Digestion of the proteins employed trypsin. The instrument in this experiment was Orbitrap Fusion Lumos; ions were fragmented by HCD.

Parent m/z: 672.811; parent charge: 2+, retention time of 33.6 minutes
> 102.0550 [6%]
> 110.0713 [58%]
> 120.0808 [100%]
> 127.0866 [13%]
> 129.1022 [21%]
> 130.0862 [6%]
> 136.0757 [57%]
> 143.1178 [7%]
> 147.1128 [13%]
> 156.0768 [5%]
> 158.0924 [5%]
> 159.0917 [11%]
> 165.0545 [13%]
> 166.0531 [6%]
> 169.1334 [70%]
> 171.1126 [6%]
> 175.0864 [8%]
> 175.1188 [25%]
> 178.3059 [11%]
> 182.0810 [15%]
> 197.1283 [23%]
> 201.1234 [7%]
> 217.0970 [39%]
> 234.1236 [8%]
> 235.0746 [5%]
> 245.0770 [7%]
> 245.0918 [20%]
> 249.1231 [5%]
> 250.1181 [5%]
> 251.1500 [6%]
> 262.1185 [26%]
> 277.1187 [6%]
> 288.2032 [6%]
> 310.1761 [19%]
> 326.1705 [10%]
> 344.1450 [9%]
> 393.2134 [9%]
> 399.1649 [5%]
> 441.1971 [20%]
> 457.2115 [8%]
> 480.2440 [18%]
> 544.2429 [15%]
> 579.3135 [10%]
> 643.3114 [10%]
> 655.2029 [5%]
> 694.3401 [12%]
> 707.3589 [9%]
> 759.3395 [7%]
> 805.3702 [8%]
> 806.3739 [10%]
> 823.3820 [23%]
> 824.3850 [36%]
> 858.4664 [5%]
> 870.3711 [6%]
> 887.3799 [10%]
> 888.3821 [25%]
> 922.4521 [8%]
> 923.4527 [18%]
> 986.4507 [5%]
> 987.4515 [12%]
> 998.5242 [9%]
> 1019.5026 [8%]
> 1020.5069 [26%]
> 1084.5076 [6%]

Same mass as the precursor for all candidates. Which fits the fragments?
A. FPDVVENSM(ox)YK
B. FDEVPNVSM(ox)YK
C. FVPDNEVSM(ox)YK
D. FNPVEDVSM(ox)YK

The peptide is FNPVEDVSM(ox)YK (D). Matched fragment ions of the b and y series: 4 for A, 5 for B, 5 for C and 8 for D.

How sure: 99%
Fragment ions: y(1) 147.1128, y(2) 310.1761, y(3) 457.2115, y(4) 544.2429, y(5) 643.3114, y(7) 887.3799, y(8) 986.4507, b(2) 262.1185, y(1)-H2O 129.1022, y(1)-NH3 130.0862, y(3)-CH4SO 393.2134, y(4)-CH4SO 480.2440, y(5)-CH4SO 579.3135, y(6)-CH4SO 694.3401, y(7)-CH4SO 823.3820, y(8)-CH4SO 922.4521, y(9)-CH4SO 1019.5026, b(2)-NH3 245.0918, a(2) 234.1236, PVE internal 326.1705, VED internal 344.1450, PVED internal 441.1971, immonium E 102.0550, immonium F 120.0808, immonium Y 136.0757